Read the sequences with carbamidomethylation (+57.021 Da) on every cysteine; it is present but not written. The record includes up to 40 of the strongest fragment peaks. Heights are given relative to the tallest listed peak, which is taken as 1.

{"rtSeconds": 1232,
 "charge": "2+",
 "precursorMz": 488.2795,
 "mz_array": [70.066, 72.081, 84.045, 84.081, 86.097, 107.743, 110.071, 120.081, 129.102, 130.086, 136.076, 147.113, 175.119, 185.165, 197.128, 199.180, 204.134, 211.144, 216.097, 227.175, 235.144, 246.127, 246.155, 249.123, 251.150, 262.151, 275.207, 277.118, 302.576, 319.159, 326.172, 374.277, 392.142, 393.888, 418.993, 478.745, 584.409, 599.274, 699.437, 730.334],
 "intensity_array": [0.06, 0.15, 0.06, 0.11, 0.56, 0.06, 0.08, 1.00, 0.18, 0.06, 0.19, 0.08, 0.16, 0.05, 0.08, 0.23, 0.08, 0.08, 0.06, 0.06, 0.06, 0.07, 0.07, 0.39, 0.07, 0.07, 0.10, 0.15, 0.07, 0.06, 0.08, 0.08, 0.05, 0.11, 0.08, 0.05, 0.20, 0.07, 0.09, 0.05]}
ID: FEDPIVKK
Conf.: 98%
Chemical formula: C46H74N10O13; Precursor mass error: +0.8 ppm; Share of listed intensity explained: 65%; Taxon: Aspergillus brasiliensis; Precursor neutral mass: 974.544 Da; Order not fixed by the main ion series: F1-E2, P4-I5
Ion assignments: Imm-P 70.066, Imm-V 72.081, Imm-E-H2O 84.045, Imm-K-NH3 84.081, Imm-L/I 86.097, Imm-F 120.081, y1-H2O 129.102, y1-NH3 130.086, y1 147.113, internal PI 211.144, a2 249.123, y2 275.207, b2 277.118, internal DPI 326.172, y3 374.277, b3 392.142, y5 584.409, y6 699.437

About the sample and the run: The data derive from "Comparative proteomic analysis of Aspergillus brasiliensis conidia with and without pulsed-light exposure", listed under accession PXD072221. This sample is of Aspergillus brasiliensis CBS 101740 origin. Proteins briefly migrated in SDS-PAGE, excised as a single band, cysteines alkylated, trypsin digested; label-free LC-MS/MS on a Q Exactive HF. Sample details: strain: CBS 101740; material: conidia; treatment: untreated control; dose: 0 J/cm2. The proteins underwent trypsin digestion. The peptides were measured on Q Exactive HF.